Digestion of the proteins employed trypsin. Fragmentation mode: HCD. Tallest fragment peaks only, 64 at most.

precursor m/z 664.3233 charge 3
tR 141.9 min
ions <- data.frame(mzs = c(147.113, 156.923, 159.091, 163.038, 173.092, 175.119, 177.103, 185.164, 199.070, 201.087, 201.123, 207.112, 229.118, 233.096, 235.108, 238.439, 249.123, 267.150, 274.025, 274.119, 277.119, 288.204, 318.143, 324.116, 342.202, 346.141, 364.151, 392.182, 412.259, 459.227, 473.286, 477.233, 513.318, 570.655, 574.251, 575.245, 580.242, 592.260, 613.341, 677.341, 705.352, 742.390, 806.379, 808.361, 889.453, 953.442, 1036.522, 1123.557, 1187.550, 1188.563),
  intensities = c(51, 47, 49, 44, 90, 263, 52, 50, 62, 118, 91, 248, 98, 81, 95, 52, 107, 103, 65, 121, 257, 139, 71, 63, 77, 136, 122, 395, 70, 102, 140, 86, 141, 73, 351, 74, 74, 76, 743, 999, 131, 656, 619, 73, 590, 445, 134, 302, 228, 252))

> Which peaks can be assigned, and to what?
173.092 a2 | 175.119 y1 | 201.087 b2 | 201.123 int LD-CO | 207.112 int AY-CO | 229.118 int LD | 235.108 int AY | 249.123 int FE-CO | 277.119 int FE | 288.204 y2 | 342.202 int LDL | 346.141 b3-H2O | 364.151 b3 | 392.182 int YLD | 459.227 b4-H2O | 473.286 y4 | 477.233 b4 | 574.251 b5-H2O | 592.260 b5 | 613.341 y6-CH4SO | 677.341 y6 | 705.352 b6 | 806.379 y7 | 889.453 y8-CH4SO | 953.442 y8 | 1036.522 y9-CH4SO | 1123.557 y10-CH4SO | 1187.550 y10 | 1188.563 y10 iso1

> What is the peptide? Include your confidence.
EAYLDLVSFFEGM(ox)NALR
ID confidence: 0.99

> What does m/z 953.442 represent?
m/z 953.442 is due to y8, that is, the last 8 residues (FEGMNALR), charge 1+.

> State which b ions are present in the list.
b2, b3, b4, b5 and b6.

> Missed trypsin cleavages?
No missed sites.